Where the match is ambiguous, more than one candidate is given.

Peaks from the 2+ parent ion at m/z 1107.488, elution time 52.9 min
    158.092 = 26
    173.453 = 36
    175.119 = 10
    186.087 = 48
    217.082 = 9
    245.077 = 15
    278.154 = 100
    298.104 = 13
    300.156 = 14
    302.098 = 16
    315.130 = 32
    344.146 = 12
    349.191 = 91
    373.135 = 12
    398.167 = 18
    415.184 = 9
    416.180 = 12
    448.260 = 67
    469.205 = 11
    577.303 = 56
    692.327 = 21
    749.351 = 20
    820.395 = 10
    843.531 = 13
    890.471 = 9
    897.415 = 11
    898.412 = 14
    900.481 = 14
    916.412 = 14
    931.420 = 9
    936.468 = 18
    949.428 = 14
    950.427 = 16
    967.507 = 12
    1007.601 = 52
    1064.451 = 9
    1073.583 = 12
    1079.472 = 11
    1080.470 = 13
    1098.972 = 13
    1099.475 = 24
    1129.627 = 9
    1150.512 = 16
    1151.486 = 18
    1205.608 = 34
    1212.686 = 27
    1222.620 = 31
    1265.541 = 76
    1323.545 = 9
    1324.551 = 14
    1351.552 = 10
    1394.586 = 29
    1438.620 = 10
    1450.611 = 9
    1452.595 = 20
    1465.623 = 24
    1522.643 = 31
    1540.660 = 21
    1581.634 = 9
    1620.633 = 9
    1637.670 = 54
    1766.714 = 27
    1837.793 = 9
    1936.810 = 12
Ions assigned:
- y(2) +MK, 278.154
- y(3) +A, 349.191
- y(4) +V, 448.260
- y(5) +E, 577.303
- y(6) +N[Deamidated], 692.327
- y(7) +G, 749.351
- y(8) +A, 820.395
- y(9) +E, 949.428
- y(10) +D, 1064.451
- y(18)++, 950.427
- b(2) +NA, 186.087
- b(3) +E, 315.130
- b(4) +T, 416.180
- b(9), 916.412
- b(10) +Y, 1079.472
- b(11) +A, 1150.512
- b(12) +D, 1265.541
- b(13) +E, 1394.586
- b(14) +A, 1465.623
- b(15) +G, 1522.643
- b(16) +N[Deamidated], 1637.670
- b(17) +E, 1766.714
- b(19) +VA, 1936.810
- y(9)-H2O, 931.420
- b(3)-NH3, 298.104
- b(4)-H2O, 398.167
- b(5)-H2O, 469.205
- b(16)-NH3, 1620.633
- a(2), 158.092
- parent-NH3++, 1098.972
- int DE-CO, 217.082
- int DE, 245.077
- int EVA, 300.156
- int GN[Deamidated]E, 302.098
- int N[Deamidated]EV, 344.146
- int DEAG, 373.135
- int N[Deamidated]EVA, 415.184
- b(10) isotope, 1080.470
- parent-NH3++ isotope, 1099.475
Best candidate: NAETASGERYADEAGN[Deamidated]EVAMK (near certain, 99%)
Formula: C89H140N26O38S | Explained intensity: 70% | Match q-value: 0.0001 | Source protein: C-type lysozyme inhibitor domain-containing protein (HMPREF0397_2051, D5RFR6)

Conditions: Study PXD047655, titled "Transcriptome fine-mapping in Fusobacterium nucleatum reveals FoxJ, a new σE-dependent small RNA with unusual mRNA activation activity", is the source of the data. Organism(s): Fusobacterium nucleatum subsp. nucleatum ATCC 23726. Conditions of this sample: strain: ATCC 23726; material: cells; genome: NZ_CP028109.1. Proteolysis was carried out with trypsin. Recorded with HCD fragmentation (instrument: Orbitrap Fusion).